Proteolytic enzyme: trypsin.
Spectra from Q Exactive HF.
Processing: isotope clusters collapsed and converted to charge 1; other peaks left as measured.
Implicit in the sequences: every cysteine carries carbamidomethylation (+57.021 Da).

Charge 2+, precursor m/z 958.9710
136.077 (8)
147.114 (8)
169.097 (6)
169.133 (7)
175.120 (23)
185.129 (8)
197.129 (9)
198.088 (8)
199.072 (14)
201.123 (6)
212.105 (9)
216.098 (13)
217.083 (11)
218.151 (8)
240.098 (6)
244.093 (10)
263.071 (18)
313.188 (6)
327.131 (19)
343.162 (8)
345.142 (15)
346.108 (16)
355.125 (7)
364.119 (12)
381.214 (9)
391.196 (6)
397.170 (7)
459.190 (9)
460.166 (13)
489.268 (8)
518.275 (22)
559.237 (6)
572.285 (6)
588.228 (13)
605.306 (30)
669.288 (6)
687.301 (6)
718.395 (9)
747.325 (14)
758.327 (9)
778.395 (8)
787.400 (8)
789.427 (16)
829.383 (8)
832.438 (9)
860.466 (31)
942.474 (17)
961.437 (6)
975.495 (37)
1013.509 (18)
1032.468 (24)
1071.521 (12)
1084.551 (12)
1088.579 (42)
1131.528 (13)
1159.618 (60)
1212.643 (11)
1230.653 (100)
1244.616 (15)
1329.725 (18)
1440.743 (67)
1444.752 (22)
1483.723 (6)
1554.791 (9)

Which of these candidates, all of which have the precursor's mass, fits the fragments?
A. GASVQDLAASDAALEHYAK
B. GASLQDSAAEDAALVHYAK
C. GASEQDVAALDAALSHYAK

GASEQDVAALDAALSHYAK (C).

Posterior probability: 0.99
Assignments: 147.114 [y1], 218.151 [y2], 381.214 [y3], 518.275 [y4], 605.306 [y5], 718.395 [y6], 789.427 [y7], 860.466 [y8], 975.495 [y9], 1088.579 [y10], 1159.618 [y11], 1230.653 [y12], 1329.725 [y13], 1444.752 [y14], 216.098 [b3], 345.142 [b4], 588.228 [b6], 687.301 [b7], 758.327 [b8], 829.383 [b9], 201.123 [y2-NH3], 1212.643 [y12-H2O], 1554.791 [y15-H2O], 778.395 [y15-NH3²⁺], 198.088 [b3-H2O], 327.131 [b4-H2O], 669.288 [b7-H2O], 185.129 [internal AL], 199.072 [internal SE-H2O], 217.083 [internal SE], 244.093 [internal QD], 343.162 [internal QDV], 460.166 [internal SEQD], 136.077 [Imm-Y]